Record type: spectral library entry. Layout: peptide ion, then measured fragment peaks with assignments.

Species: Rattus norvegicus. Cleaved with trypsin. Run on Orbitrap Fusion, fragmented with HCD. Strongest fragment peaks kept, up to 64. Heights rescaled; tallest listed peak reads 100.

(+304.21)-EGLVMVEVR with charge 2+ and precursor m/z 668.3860
120.081 6
158.092 14 y1-NH3
173.501 25
175.119 62 y1
201.123 7
209.103 8
230.170 23
232.177 9
233.180 11
250.139 8
257.160 16 y2-NH3
274.187 100 y2
305.214 31 intact tag
315.182 5
321.698 10
323.225 12
335.225 15
336.220 6
368.193 5
388.288 10
403.231 7 y3
406.262 6 a1
406.281 7
414.238 15
418.298 12
419.777 28
420.242 5
420.279 32
434.257 19 b1
448.749 13
451.320 49
455.295 10
455.797 19
457.754 9
475.320 16
484.267 12
493.273 7
502.298 6 y4
505.331 6
550.389 6
560.409 6
566.346 8
576.368 8 a3
588.404 34
604.362 31 b3
633.338 9 y5
678.446 5
701.488 41
703.431 45 b4
834.471 33 b5
902.512 38 y8
933.538 9 b6
1062.581 13 b7
1106.599 12
1157.601 7
1158.604 9
1162.616 6
1163.620 14
1174.626 37
1175.626 64
1178.638 29
1179.639 47
1180.643 54
1181.644 74
How sure: 0.99

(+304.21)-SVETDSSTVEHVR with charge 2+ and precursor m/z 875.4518
173.499 18
175.119 52 y1
209.140 9
230.170 29
232.177 6
233.180 10
237.135 13
267.109 6
274.187 9 y2
305.214 18 intact tag
364.251 13 a1
366.177 7 VEH internal
392.247 51 b1
394.220 21 y3-NH3
411.246 64 y3
463.320 11 a2
491.315 17 b2
538.766 5
540.289 11 y4
620.357 24 b3
639.357 5 y5
739.362 11
740.404 6 y6
788.896 8
828.440 7
836.432 22 b5
845.936 12
853.939 14
860.948 5
866.946 26
896.460 8 y8-H2O
897.450 6 y8-NH3
914.469 75 y8
915.472 100
923.463 7 b6
1011.494 6 y9-H2O
1013.470 5
1029.497 7 y9
1030.499 10
1093.534 5 b8-H2O
1094.536 8
1112.544 5
1130.543 11 y10
1131.546 29
1259.585 8 y11
1260.589 18
1339.652 10 b10
1340.658 24
1359.658 17
1446.689 11
1518.726 5
1521.732 15
1546.737 5
1551.753 7
1572.736 11
1573.741 12
1575.749 11
1576.755 14
1577.760 19
1589.760 39
1590.760 64
1593.770 48
1594.773 57
1595.777 80
How sure: 0.99

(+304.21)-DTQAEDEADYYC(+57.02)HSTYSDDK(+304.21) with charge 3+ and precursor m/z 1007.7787
136.076 61 imm. Y
136.894 10
147.786 10
151.159 11
162.381 10
172.385 10
173.150 13
173.497 36
173.502 51
175.119 17
180.303 11
182.988 10
184.373 14
206.915 11
219.621 11
230.170 56
233.180 17
298.097 31 C(+57.02)H internal
305.214 53 intact tag
312.749 11
316.114 26 AED internal
316.172 18
360.696 33
370.607 12
388.288 18
393.392 14
420.241 48 b1
451.320 100 y1
482.731 20
500.167 12
521.291 17 b2
547.252 14
547.753 16
566.347 46 y2
568.738 12
577.811 16
582.770 24
607.154 13
628.807 29 y8^2
649.347 75 b3
671.220 13
681.373 25 y3
720.385 54 b4
734.216 13
758.397 44
768.407 61 y4
849.426 44 b5
922.453 18
928.021 18
931.467 24 y5
933.516 19
943.483 14
963.097 13
964.453 63 b6
976.036 18
1032.516 31 y6
1093.496 27 b7
1119.551 39 y7
1164.533 15 b8
1256.608 14 y8
1279.559 82 b9
1442.622 23 b10
1579.708 16 y10
1753.341 14
How sure: 0.99

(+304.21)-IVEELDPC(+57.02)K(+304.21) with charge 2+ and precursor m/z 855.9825
136.076 3
149.043 2
173.498 26
173.503 5
175.119 5
179.566 2
192.772 2
226.118 2
230.170 17
232.177 3
233.180 7
244.368 2
248.193 4
258.091 2 PC(+57.02) internal
297.898 2
304.230 2
305.214 23 intact tag
314.245 2
341.811 2
348.256 2
358.160 2 VEE internal
364.218 2
388.288 9
390.303 20 a1
404.196 2
404.283 2
418.298 54 b1
451.320 25 y1
471.868 2
479.240 5
517.367 14 b2
547.267 6
551.279 3
553.285 3
560.374 2
611.351 5 y2
618.413 3 a3
646.409 14 b3
707.402 2
708.403 100 y3
727.394 2
747.455 3 a4
749.929 3
764.167 2
775.451 17 b4
778.942 2
790.428 3
823.429 8 y4
846.979 2 precursor-H2O^2
860.544 3 a5
888.536 9 b5
893.049 2
896.508 2
910.573 2
936.515 6 y5
1003.562 44 b6
1118.622 2
1195.587 2
1293.666 6 y8
1293.948 2
1549.827 3
1550.823 7
1554.837 3
1555.834 5
How sure: 0.99

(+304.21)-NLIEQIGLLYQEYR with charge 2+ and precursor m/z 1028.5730
136.076 14 imm. Y
158.092 12 y1-NH3
173.498 35
173.503 12
175.119 43 y1
230.170 25
233.180 9
258.108 13 EQ internal
277.154 6 LY internal
284.197 6 IGL internal
292.129 9 YQ internal
305.214 24 intact tag
321.156 10 y2-NH3
338.182 65 y2
348.256 12
387.737 6
391.263 17 a1
399.151 8
419.257 100 b1
420.241 7
421.172 12 YQE internal
432.187 8
451.320 10
467.225 8 y3
504.346 37 a2
508.810 8
532.341 76 b2
536.819 8
537.320 9
595.283 9 y4
617.430 12 a3
645.425 53 b3
758.347 16 y5
774.468 34 b4
791.494 9
871.431 10 y6
874.531 9 a5
902.526 32 b5
1015.609 10 b6
1020.562 22
1041.536 25 y8
1042.538 37
1072.632 17 b7
1154.619 12 y9
1185.715 7 b8
1186.719 14
1282.678 16 y10
1283.680 35
1299.801 6
1411.721 13 y11
1412.722 46
1524.804 8 y12
1525.808 28
1638.890 21
1752.938 9
1827.978 9
1878.976 13
1881.992 7
1883.003 9
1884.996 14
1896.004 26
1897.006 55
1900.017 40
1902.023 64
How sure: 0.99